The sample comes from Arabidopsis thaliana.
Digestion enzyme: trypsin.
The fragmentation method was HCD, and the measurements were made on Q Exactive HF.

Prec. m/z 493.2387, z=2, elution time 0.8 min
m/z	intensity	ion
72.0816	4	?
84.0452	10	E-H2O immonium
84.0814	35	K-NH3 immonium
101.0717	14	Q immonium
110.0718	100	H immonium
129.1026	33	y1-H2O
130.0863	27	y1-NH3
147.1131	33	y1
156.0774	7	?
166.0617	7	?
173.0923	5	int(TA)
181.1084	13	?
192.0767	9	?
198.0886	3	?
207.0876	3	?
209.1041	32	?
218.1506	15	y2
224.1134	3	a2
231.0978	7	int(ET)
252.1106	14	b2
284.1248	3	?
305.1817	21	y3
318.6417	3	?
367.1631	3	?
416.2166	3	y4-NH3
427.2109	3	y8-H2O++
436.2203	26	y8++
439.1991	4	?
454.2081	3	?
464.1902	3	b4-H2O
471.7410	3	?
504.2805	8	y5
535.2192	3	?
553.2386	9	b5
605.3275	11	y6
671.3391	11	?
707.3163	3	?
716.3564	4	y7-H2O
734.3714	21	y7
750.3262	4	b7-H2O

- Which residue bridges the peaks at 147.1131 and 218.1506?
  The two peaks differ by 71.0375; this matches alanine (A), residue mass 71.0371.

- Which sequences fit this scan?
  - (carb)-AHETAQSAK, 90%

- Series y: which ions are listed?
  y1, y2, y3, y5, y6, y7 and y8.